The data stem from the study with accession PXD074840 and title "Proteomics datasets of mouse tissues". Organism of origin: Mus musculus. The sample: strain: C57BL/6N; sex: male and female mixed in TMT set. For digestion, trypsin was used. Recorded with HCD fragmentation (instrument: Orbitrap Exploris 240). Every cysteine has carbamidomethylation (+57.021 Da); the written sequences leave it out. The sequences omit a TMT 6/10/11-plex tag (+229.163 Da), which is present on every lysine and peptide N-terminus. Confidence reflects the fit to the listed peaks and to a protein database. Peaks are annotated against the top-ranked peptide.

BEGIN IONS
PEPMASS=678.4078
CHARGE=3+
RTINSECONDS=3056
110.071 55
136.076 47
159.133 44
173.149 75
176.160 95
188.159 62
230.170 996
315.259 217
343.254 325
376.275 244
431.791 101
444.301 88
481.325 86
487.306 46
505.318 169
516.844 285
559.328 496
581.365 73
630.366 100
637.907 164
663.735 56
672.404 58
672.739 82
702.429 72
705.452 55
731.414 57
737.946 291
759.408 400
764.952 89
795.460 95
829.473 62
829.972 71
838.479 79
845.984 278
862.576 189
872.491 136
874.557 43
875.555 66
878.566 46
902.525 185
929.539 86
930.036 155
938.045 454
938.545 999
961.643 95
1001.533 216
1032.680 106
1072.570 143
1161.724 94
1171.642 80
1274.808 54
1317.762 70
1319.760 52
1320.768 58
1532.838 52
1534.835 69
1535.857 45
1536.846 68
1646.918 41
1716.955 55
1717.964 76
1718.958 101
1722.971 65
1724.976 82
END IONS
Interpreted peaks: 376.28 y1, 505.32 y2, 862.58 y3, 431.79 y3(2+), 961.64 y4, 481.33 y4(2+), 1032.68 y5, 516.84 y5(2+), 1161.72 y6, 581.37 y6(2+), 1274.81 y7, 637.91 y7(2+), 702.43 y8(2+), 737.95 y9(2+), 795.46 y10(2+), 845.98 y11(2+), 343.25 b1, 444.30 b2, 559.33 b3, 630.37 b4, 759.41 b5, 872.49 b6, 1001.53 b7, 1072.57 b8, 1171.64 b9, 764.95 b10(2+), 829.47 b11(2+), 487.31 y2-H2O, 315.26 a1, 731.41 a5, 672.40 precursor-H2O(3+), 230.17 cleaved tag, 672.74 precursor-H2O(3+)+i, 829.97 b11(2+)+i
Candidates:
  ITDAELEAVKEK (firm)
Molecular formula: C82[13C]12H160N17[15N]3O28
Mass error: -0.4 ppm
Share of listed intensity explained: 64%
Bond coverage: 11 of 11
Taxon: Mus musculus
Observed mass: 2032.202 Da